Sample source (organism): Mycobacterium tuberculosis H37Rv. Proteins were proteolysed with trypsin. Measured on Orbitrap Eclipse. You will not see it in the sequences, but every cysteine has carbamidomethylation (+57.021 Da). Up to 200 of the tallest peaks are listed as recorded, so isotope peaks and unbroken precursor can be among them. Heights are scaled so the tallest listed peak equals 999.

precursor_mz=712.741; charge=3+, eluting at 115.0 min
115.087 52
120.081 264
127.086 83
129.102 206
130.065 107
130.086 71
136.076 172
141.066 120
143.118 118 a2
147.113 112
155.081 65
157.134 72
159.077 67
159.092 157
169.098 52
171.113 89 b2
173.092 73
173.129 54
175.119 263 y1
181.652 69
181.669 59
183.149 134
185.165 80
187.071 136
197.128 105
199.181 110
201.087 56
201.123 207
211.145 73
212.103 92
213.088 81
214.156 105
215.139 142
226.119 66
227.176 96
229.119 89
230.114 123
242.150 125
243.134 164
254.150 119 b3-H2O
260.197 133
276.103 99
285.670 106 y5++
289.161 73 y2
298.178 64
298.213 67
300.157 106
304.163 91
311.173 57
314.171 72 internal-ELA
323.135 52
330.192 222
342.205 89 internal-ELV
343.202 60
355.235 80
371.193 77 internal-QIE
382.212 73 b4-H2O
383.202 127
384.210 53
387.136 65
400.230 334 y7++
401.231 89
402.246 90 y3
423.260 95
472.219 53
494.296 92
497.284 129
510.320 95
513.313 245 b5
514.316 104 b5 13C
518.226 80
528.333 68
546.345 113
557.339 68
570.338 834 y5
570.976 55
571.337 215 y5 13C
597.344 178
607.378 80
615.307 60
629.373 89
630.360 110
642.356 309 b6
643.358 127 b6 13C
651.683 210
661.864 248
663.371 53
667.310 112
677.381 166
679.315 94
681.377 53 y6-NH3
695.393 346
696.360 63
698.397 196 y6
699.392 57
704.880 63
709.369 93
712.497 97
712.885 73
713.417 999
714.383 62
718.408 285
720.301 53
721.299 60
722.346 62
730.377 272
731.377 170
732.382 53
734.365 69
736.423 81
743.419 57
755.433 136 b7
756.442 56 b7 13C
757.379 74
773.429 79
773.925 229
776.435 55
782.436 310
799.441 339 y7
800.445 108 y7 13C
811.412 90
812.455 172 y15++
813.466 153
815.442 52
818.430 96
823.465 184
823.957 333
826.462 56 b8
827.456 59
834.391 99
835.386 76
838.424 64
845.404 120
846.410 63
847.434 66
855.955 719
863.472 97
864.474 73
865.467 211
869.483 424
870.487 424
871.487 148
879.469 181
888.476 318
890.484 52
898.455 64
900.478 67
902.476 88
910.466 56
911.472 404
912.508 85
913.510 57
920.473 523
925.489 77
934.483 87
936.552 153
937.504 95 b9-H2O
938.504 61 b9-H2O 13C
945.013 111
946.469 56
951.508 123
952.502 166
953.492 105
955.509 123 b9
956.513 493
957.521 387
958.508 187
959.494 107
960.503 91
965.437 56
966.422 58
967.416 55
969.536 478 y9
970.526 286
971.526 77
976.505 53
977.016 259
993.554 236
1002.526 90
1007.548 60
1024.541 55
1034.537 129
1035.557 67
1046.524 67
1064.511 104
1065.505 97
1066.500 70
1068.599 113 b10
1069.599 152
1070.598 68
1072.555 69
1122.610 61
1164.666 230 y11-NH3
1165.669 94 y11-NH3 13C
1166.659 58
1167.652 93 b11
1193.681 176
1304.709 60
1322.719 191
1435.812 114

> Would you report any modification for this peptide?
No, none to report.

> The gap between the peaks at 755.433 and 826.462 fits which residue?
A difference of 71.029 is observed; it matches alanine (A), residue mass 71.037.

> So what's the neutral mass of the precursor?
Neutral mass = 3 × (m/z − 1.00728) = 2135.201 Da.

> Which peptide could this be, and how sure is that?
- GLTQIELAELVGLTQPAINR (99%)
Probably mixed in: ADLEM[Oxidation]QIESLKEELAYLK (3+, m/z 713.70): 147.11 is y1 | 187.07 is b2 | 260.20 is y2 | 300.16 is b3 | 423.26 is y3 | 494.30 is y4 | 607.38 is y5 | 736.42 is y6 | 865.47 is y7 | 1193.68 is y10 | 1322.72 is y11 | 1435.81 is y12